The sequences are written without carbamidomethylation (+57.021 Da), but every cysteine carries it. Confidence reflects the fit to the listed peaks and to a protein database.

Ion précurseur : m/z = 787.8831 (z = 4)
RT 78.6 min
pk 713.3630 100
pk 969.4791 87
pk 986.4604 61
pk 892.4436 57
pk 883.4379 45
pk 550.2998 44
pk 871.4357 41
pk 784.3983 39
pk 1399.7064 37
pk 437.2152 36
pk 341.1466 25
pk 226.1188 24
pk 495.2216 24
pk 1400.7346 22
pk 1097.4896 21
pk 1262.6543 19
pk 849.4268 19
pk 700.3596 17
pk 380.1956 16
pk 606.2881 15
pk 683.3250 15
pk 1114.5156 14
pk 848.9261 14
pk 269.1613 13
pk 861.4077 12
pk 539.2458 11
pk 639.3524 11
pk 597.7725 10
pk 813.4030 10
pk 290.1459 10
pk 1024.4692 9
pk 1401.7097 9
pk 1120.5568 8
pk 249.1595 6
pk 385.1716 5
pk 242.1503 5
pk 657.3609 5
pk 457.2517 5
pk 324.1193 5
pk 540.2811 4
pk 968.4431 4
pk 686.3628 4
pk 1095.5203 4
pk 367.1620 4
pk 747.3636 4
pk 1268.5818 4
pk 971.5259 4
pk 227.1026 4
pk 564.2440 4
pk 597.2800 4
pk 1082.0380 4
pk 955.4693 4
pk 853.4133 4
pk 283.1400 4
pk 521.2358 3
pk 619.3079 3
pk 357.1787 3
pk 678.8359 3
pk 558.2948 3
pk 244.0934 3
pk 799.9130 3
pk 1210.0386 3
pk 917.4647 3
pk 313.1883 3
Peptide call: VADRPVFSVQYHPEASPGPQDSAYLFDR
Posterior probability: 98%
Mods: none
Elemental formula: C142H206N38O44
Calculated monoisotopic mass: 3147.5050 Da
Error: -0.5 ppm
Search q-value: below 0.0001
Protein: Carbamoyl phosphate synthase small chain (carA, A1B413)
Protein positions: 345-372
Precursor neutral mass: 3147.503 Da
Stretches of unproven order: V1-V9, Q10-Y11, P13-E14, D27-R28
Peak labels: 226.1188 (int. PQ), 227.1026 (int. PE), 244.0934 (int. QD), 283.1400 (int. GPQ), 290.1459 (y2), 341.1466 (int. PQD), 380.1956 (int. PGPQ), 385.1716 (int. PEAS), 437.2152 (y3), 495.2216 (int. PGPQD), 539.2458 (int. PEASPG), 550.2998 (y4), 597.2800 (y10-H2O 2+), 597.7725 (y10-NH3 2+), 606.2881 (y10 2+), 683.3250 (y12 2+), 700.3596 (b12 2+), 713.3630 (y5), 784.3983 (y6), 813.4030 (b14 2+), 848.9261 (b15 2+), 849.4268 (b15 2+ isotope), 853.4133 (y7-H2O), 871.4357 (y7), 883.4379 (b16-H2O 2+), 892.4436 (b16 2+), 968.4431 (y8-H2O), 969.4791 (b18 2+), 971.5259 (b9), 986.4604 (y8), 1082.0380 (b20 2+), 1097.4896 (y9-NH3), 1114.5156 (y9), 1262.6543 (b11), 1268.5818 (y11), 1399.7064 (b12)

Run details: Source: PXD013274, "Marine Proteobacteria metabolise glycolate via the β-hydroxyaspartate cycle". Organism(s): Paracoccus denitrificans PD1222. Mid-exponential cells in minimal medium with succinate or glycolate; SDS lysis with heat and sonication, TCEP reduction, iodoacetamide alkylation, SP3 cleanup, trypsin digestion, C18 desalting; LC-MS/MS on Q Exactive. Experimental condition: strain: PD1222; material: cells; time: mid-exponential phase; extract: SDS lysate, tryptic peptides (SP3). Cleavage enzyme: trypsin. Analysis was carried out on Q Exactive.